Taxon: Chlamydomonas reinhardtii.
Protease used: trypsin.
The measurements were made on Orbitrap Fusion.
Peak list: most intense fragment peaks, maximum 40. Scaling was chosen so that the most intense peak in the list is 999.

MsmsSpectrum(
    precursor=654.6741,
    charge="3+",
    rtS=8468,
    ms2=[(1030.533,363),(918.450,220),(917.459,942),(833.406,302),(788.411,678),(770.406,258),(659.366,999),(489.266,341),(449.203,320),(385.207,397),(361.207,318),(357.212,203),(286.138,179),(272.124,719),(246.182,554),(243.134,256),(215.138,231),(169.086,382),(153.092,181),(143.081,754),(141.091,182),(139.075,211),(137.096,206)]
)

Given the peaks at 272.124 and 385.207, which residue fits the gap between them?
The gap is 113.083, which matches leucine or isoleucine (L/I), residue mass 113.084.

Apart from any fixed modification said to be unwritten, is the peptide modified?
No, nothing to report.

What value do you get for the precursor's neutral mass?
1961.000 Da, found by subtracting 1.00728 from the m/z and multiplying the difference by 3.

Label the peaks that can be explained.
y2 +VK 246.182
y3 +D 361.207
y4 +Q 489.266
y6 +GI 659.366
y7 +E 788.411
y8 +E 917.459
y9 +L 1030.533
b2 +AA 143.081
b3 +E 272.124
b4 +L 385.207
b8 833.406
y7-H2O 770.406
a4 357.212
internal-EL-CO 215.138
internal-EL 243.134
internal-GLD 286.138
internal-YGLD 449.203

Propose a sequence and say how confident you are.
AAELYGLDVLEEGIQDVK [firm]

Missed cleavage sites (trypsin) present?
No, none.